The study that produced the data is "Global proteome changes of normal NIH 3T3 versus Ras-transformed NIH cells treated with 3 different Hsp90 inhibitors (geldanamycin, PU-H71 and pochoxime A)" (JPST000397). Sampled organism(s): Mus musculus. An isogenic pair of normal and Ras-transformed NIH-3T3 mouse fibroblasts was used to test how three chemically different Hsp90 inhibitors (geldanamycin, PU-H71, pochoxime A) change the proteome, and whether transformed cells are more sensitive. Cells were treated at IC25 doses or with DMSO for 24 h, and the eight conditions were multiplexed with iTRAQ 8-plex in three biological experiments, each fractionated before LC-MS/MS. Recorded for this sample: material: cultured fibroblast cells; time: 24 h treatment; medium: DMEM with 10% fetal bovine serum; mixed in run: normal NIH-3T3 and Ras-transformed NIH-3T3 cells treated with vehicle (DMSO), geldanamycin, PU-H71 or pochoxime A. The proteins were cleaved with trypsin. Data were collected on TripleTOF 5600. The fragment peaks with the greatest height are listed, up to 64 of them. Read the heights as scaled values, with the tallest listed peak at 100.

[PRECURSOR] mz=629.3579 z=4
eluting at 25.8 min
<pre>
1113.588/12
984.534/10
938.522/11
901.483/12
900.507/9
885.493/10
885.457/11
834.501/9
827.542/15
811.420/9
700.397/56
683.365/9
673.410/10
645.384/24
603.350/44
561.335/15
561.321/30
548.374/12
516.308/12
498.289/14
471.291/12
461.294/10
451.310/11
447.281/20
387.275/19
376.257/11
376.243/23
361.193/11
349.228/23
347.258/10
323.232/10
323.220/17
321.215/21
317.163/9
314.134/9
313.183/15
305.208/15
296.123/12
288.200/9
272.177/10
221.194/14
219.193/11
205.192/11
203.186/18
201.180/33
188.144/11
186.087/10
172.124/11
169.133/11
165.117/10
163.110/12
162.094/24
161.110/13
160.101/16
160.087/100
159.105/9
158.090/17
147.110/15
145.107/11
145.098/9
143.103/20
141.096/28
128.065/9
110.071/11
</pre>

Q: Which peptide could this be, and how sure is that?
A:
1) [iTRAQ8plex]-AANPK[iTRAQ8plex]DPVEVGQPSEVLR (0.99)

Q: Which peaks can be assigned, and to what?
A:
y2 +LR	288.20
y3 +V	387.28
y4 +E	516.31
y5 +S	603.35
y6 +P	700.40
y8 +GQ	885.49
y9 +V	984.53
y10 +E	1113.59
b1 +[iTRAQ8plex]-A	376.26
b2 +A	447.28
b3 +N	561.34
y1-NH3	158.09
y6-NH3	683.37
y7-NH3	811.42
int. PSE-H2O	296.12
int. PSE	314.13
int. PK[iTRAQ8plex]D	645.38

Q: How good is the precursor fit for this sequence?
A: Expected m/z 629.3589; deviation -1.5 ppm.

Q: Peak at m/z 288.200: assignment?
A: m/z 288.200 = y2; the last 2 residues (LR), charge 1+.